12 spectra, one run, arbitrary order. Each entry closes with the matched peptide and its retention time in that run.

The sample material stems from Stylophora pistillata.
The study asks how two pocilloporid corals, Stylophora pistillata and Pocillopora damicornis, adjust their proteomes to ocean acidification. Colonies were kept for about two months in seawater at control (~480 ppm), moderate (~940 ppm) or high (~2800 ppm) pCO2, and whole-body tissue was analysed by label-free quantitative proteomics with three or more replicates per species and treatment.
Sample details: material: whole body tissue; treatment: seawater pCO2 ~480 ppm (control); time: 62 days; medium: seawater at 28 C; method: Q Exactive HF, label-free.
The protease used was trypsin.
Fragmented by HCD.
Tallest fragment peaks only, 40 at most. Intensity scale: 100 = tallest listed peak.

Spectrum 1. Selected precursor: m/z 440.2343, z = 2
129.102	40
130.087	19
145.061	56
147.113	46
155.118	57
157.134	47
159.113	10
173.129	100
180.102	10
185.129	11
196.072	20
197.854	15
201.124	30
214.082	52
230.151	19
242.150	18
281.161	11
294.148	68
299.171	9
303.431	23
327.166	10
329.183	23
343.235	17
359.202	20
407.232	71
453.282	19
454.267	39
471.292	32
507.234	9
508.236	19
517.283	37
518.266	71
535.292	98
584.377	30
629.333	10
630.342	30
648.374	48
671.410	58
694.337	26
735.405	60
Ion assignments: 129.102 (y1-18), 130.087 (y1-17), 145.061 (b2), 147.113 (y1), 173.129 (int. SI-28), 201.124 (int. SI), 214.082 (b3-18), 230.151 (y2-64), 242.150 (int. IQ), 294.148 (y2), 327.166 (b4-18), 329.183 (int. SIQ), 343.235 (y3-64), 359.202 (y6-18(2+)), 407.232 (y3), 471.292 (y4-64), 517.283 (y4-18), 518.266 (y4-17), 535.292 (y4), 584.377 (y5-64), 648.374 (y5), 671.410 (y6-64), 735.405 (y6)
Best hit: GSSIQIM[+15.9949]K (very strong)
RT: 9.1 min

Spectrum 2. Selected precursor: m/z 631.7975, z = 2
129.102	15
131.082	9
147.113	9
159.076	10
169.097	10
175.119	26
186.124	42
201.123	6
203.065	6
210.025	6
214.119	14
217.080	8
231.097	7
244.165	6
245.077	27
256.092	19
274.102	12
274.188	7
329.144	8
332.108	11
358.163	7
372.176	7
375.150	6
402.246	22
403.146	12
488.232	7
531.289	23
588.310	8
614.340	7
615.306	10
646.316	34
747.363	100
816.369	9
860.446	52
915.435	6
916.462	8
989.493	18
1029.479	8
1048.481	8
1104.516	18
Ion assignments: 131.082 (a2), 159.076 (b2), 175.119 (y1), 203.065 (int. SD), 217.080 (int. TD), 245.077 (int. DE), 256.092 (b3-18), 274.102 (b3), 274.188 (y2), 332.108 (int. SDE), 358.163 (int. DEL), 375.150 (a4), 402.246 (y3), 403.146 (b4), 531.289 (y4), 646.316 (y5), 747.363 (y6), 860.446 (y7), 989.493 (y8), 1104.516 (y9)
Best hit: ASDELTDEQVR (very strong)
RT: 14.5 min

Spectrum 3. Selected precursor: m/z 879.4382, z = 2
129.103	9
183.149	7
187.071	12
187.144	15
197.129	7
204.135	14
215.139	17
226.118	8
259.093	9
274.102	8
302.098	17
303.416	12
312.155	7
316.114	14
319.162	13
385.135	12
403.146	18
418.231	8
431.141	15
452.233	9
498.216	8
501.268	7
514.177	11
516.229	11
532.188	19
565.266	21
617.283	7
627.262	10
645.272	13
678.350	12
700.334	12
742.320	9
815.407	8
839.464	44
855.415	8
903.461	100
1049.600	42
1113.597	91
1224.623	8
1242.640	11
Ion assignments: 129.103 (y1-18), 187.071 (int. GE), 187.144 (a2), 197.129 (b2-18), 204.135 (y2), 215.139 (b2), 226.118 (int. PQ), 259.093 (int. EE), 274.102 (int. TDG), 302.098 (int. DGE), 312.155 (b3-18), 316.114 (int. GEE), 319.162 (y3), 403.146 (int. TDGE), 418.231 (y4), 431.141 (int. DGEE), 452.233 (y8(2+)), 498.216 (b5-18), 501.268 (y5-64), 516.229 (b5), 565.266 (y5), 627.262 (b6-18), 645.272 (b6), 678.350 (y6), 700.334 (int. PQIM[+15.9949]VD), 742.320 (b7), 839.464 (y8-64), 855.415 (b8), 903.461 (y8), 1049.600 (y10-64), 1113.597 (y10), 1224.623 (y11-18), 1242.640 (y11)
Best hit: ITDGEEPLPQIM[+15.9949]VDGK (very strong)
RT: 54.3 min

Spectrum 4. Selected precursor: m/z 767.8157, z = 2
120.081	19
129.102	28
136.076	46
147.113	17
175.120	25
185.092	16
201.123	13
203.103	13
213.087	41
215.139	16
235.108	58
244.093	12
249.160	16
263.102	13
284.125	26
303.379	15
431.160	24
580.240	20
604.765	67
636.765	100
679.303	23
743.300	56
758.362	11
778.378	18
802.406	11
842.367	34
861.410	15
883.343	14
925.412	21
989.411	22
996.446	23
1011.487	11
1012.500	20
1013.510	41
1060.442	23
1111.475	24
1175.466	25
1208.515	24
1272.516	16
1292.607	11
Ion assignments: 120.081 (Imm-F), 136.076 (Imm-Y), 175.120 (y1), 185.092 (int. PD-28), 213.087 (int. PD), 235.108 (a2), 263.102 (b2), 284.125 (int. PDA), 431.160 (int. PDAM[+15.9949]), 580.240 (y4), 604.765 (y10-64(2+)), 636.765 (y10(2+)), 679.303 (y5-64), 743.300 (y5), 842.367 (y6), 925.412 (y7-64), 989.411 (y7), 996.446 (y8-64), 1060.442 (y8), 1111.475 (y9-64), 1175.466 (y9), 1272.516 (y10)
Best hit: DFPDAM[+15.9949]VYEM[+15.9949]ER (very strong)
RT: 43.8 min

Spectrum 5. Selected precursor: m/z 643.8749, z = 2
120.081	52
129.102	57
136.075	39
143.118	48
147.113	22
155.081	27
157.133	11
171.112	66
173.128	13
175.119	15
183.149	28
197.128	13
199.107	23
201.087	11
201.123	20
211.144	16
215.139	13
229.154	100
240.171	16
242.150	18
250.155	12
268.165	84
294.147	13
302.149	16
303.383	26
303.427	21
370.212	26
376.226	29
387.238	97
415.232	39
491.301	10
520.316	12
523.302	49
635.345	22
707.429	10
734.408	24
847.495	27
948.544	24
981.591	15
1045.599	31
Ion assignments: 129.102 (y1-18), 143.118 (a2), 147.113 (y1), 171.112 (b2), 242.150 (b3), 294.147 (y2), 491.301 (y9-64(2+)), 520.316 (y4), 523.302 (y9(2+)), 635.345 (y5), 734.408 (y6), 847.495 (y7), 948.544 (y8), 981.591 (y9-64), 1045.599 (y9)
Best hit: GIAPTLVDLIM[+15.9949]K (very strong)
RT: 70.9 min

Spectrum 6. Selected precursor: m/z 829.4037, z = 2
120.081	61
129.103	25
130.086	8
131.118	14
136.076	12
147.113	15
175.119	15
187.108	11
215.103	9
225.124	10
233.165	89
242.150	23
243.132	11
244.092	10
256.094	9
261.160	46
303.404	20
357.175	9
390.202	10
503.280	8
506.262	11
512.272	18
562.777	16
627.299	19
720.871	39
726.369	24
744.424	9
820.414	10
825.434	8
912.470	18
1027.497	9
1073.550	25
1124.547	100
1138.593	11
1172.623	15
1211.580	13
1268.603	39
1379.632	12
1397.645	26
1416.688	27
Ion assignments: 120.081 (Imm-F), 129.103 (y1-18), 130.086 (y1-17), 136.076 (Imm-Y), 147.113 (y1), 187.108 (int. SV), 215.103 (int. VD), 225.124 (int. LE-18), 233.165 (a2), 243.132 (int. LE), 261.160 (b2), 390.202 (b3), 512.272 (y4), 562.777 (y10(2+)), 627.299 (y5), 726.369 (y6), 825.434 (y7), 912.470 (y8), 1027.497 (y9), 1124.547 (y10), 1211.580 (y11), 1268.603 (y12), 1379.632 (y13-18), 1397.645 (y13)
Best hit: FLEGSPDSVVDTTYK (very strong)
Probable second peptide in the scan: LQDEVDDVQLNLEK (2+), giving 242.150 (b2), 357.175 (b3), 503.280 (y4), 744.424 (y6), 1073.550 (y9), 1172.623 (y10), 1416.688 (y12)
RT: 54.5 min

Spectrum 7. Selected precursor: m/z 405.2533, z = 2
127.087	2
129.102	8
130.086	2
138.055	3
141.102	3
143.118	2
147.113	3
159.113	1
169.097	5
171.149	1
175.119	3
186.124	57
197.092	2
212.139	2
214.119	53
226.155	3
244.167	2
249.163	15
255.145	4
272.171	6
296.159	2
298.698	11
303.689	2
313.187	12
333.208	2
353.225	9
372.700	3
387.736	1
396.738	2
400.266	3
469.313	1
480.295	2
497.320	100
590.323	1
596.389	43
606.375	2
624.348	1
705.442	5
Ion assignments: 175.119 (y1), 186.124 (a2), 197.092 (b2-17), 214.119 (b2), 226.155 (int. PK), 249.163 (y4(2+)), 255.145 (y2-17), 272.171 (y2), 296.159 (b3-17), 298.698 (y5(2+)), 313.187 (b3), 396.738 (precursor-17(2+)), 400.266 (y3), 480.295 (y4-17), 497.320 (y4), 596.389 (y5)
Best hit: NVVPKPR (very strong)
RT: 3.7 min

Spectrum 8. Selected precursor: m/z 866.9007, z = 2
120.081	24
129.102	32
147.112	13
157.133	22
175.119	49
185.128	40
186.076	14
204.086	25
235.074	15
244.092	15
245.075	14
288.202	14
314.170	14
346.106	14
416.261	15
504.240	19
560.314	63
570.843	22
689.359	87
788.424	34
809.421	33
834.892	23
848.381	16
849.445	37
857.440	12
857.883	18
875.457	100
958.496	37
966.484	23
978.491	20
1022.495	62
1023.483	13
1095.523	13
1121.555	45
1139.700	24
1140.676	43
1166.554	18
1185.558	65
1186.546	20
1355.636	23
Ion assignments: 157.133 (a2), 175.119 (y1), 185.128 (b2), 235.074 (int. SM[+15.9949]), 288.202 (y2), 314.170 (b3), 416.261 (y3), 560.314 (y5), 689.359 (y6), 788.424 (y7), 834.892 (precursor-64(2+)), 857.440 (y8-18), 857.883 (precursor-18(2+)), 875.457 (y8), 958.496 (y9-64), 1022.495 (y9), 1121.555 (y10-64), 1185.558 (y10)
Best hit: LAESM[+15.9949]YM[+15.9949]SVEGSQIR (very strong)
RT: 38.2 min

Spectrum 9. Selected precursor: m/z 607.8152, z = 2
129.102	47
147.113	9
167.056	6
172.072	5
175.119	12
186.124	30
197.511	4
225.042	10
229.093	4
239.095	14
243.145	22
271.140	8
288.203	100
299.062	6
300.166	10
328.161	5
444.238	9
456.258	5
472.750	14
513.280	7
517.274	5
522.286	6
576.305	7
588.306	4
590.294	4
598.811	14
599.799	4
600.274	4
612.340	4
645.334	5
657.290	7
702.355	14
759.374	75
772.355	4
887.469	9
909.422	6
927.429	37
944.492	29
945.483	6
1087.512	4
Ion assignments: 172.072 (b3), 175.119 (y1), 186.124 (int. GK), 243.145 (a4), 271.140 (b4), 288.203 (y2), 300.166 (a5), 328.161 (b5), 444.238 (y10(2+)), 456.258 (b6), 472.750 (y11(2+)), 513.280 (b7), 517.274 (y5), 522.286 (y12(2+)), 588.306 (y6), 598.811 (precursor-18(2+)), 645.334 (y7), 702.355 (y8), 759.374 (y9), 887.469 (y10), 909.422 (b13-18), 927.429 (b13), 944.492 (y11)
Best hit: GGGVGKGGGAGGDIR (very strong)
RT: 0.8 min

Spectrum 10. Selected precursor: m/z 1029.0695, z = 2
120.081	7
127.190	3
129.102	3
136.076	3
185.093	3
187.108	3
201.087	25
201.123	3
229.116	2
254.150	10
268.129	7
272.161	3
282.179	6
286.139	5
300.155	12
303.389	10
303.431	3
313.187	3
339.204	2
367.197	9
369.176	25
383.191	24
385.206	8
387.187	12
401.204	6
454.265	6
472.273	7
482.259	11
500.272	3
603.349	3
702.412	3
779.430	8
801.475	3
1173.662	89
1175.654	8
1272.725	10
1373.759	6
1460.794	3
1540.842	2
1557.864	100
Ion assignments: 120.081 (Imm-F), 185.093 (int. PS), 187.108 (int. VS), 201.087 (b2), 201.123 (int. SL), 229.116 (int. EV), 268.129 (int. PST-18), 272.161 (a3), 286.139 (int. PST), 300.155 (b3), 369.176 (b4-18), 385.206 (int. SLPS), 387.187 (b4), 472.273 (a5), 482.259 (b5-18), 500.272 (b5), 603.349 (y5), 702.412 (y6), 779.430 (y14(2+)), 801.475 (y7), 1173.662 (y10), 1272.725 (y11), 1373.759 (y12), 1460.794 (y13), 1540.842 (y14-17), 1557.864 (y14)
Best hit: AEVSLPSTVPFQVVIESVR (very strong)
RT: 76.0 min

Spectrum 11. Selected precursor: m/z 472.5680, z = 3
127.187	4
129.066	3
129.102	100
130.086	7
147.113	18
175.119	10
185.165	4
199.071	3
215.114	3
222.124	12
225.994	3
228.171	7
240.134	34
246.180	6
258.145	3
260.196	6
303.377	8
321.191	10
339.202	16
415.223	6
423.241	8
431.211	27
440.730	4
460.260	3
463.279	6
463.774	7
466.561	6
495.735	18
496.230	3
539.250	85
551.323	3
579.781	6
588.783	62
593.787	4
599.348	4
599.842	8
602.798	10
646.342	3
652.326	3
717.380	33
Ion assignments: 175.119 (y1), 222.124 (b2-18), 228.171 (int. KV), 240.134 (b2), 321.191 (b3-18), 339.202 (b3), 431.211 (y7(2+)), 460.260 (y3), 466.561 (precursor-18(3+)), 495.735 (y8(2+)), 539.250 (y9(2+)), 579.781 (y10-18(2+)), 588.783 (y10(2+))
Best hit: [-17.0265]-QKVSEASQDRER (very strong)
RT: 0.8 min

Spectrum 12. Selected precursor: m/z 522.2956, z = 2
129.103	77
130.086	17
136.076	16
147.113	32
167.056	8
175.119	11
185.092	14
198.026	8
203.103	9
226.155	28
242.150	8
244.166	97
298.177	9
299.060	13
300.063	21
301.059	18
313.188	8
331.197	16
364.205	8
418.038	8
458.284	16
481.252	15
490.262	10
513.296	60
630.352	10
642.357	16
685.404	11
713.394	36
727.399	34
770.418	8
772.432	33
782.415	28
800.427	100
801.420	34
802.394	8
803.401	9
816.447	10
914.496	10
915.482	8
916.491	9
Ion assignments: 129.103 (y1-18), 130.086 (y1-17), 147.113 (y1), 185.092 (int. SP), 226.155 (y2-18), 242.150 (y5-18(2+)), 244.166 (y2), 313.188 (y3-18), 331.197 (y3), 513.296 (precursor-18(2+)), 642.357 (b6), 685.404 (a7), 713.394 (b7), 772.432 (a8), 782.415 (b8-18), 800.427 (b8), 816.447 (y8)
Best hit: ARVESVASPK (very strong)
RT: 3.9 min